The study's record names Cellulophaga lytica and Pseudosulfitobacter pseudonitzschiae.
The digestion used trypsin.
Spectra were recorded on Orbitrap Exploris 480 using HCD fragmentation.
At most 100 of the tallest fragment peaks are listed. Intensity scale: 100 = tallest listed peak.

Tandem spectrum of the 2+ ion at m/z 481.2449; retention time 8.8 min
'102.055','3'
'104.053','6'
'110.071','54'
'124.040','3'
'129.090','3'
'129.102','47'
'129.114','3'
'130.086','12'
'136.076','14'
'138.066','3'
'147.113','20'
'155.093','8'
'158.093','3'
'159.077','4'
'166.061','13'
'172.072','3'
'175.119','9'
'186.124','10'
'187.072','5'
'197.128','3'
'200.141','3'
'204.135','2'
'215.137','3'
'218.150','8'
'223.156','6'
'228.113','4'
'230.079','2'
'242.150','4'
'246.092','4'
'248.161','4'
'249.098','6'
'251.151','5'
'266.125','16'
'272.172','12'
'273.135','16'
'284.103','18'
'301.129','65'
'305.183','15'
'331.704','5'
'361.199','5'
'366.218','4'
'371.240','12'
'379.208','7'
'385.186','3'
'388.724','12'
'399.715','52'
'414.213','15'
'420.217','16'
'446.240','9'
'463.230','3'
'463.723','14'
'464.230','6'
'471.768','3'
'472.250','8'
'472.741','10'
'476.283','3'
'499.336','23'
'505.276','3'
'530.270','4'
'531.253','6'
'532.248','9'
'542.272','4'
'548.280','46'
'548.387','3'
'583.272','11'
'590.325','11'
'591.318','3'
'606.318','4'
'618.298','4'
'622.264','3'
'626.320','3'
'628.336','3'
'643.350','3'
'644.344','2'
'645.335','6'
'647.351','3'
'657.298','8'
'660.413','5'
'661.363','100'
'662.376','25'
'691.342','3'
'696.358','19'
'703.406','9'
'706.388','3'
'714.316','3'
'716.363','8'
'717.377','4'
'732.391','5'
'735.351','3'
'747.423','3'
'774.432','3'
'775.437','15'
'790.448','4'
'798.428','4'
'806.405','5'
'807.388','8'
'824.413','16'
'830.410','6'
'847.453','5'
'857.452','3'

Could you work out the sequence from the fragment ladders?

At charge 2+, a precursor m/z of 481.2449 gives a neutral mass of 960.475 Da.

y ions, from the C-terminus, starting at water plus a proton (19.018):
y1 147.113: +128.095 = K
y2 248.161: +101.048 = T
y3 305.183: +57.022 = G
y5 583.272: +278.089 = a gap, perhaps D + Y, or F + M, or M + M(+15.99)
y6 696.358: +113.086 = L/I
y7 824.413: +128.055 = Q
MH+ minus the last y ion: 137.07 = H

The b series is read from the N-terminus and starts from a proton (1.007):
b2 266.125: +265.118 = a gap, perhaps H + Q
b3 379.208: +113.083 = L/I
b4 542.272: +163.064 = Y
b5 657.298: +115.026 = D
b6 714.316: +57.018 = G
Remaining mass between the last b ion and MH+ - H2O: 229.16 = a gap, perhaps K + T

Calculated mass 960.466 Da; matched peptide HQIYDGTK. The ladders do not distinguish L from I.

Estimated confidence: 90%
Identified fragments:
110.071 imm. H
129.102 y1-H2O
130.086 y1-NH3
136.076 imm. Y
147.113 y1
248.161 y2
249.098 b2-NH3
266.125 b2
305.183 y3
361.199 b3-H2O
379.208 b3
542.272 b4
583.272 y5
657.298 b5
696.358 y6
714.316 b6
806.405 y7-H2O
807.388 y7-NH3
824.413 y7
Further peaks fit a co-eluting peptide: YHIQTSGR (2+), giving y1 175.119, b2 301.129, b3 414.213, y4 420.217, y5 548.280, y6 661.363